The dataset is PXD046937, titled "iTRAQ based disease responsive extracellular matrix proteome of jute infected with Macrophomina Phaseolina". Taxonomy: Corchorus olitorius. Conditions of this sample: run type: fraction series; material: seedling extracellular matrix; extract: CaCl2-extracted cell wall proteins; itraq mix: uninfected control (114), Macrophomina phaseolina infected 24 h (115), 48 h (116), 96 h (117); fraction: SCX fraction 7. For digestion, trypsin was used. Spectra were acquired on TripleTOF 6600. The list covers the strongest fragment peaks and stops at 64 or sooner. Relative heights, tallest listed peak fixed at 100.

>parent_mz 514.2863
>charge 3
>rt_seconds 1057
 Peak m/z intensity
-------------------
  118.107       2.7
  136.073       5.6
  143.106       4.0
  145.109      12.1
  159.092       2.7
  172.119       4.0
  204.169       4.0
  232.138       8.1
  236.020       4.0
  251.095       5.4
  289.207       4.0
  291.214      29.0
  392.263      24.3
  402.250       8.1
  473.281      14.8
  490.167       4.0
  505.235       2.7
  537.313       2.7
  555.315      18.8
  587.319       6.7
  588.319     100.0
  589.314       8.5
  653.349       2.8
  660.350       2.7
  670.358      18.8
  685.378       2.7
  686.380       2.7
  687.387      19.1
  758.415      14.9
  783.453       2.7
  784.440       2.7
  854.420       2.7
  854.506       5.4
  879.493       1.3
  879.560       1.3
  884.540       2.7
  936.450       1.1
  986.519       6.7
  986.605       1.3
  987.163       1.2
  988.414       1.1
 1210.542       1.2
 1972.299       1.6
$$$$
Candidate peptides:
#1 [+144.1021]-SLGADVAIDYTK[+144.1021]: 0.99
Molecular formula: C63[13C]6H113N15[15N]2O22
Calculated monoisotopic mass: 1539.8388 Da
Mass error: -1.1 ppm
Protein: Alcohol dehydrogenase superfamily, zinc-type (COLO4_28957, A0A1R3HHG3)
Protein positions: 204-215
Precursor neutral mass: 1539.837 Da
Explained peaks: immonium Y at 136.073 | whole tag at 145.109 | b1 at 232.138 | y1 at 291.214 | y2 at 392.263 | b3 at 402.250 | b4 at 473.281 | y3-H2O at 537.313 | y3 at 555.315 | b5 at 588.319 | b5 M+1 at 589.314 | y4-NH3 at 653.349 | y4 at 670.358 | b6 at 687.387 | b7 at 758.415 | y5 at 783.453 | y6 at 854.506 | b9 at 986.519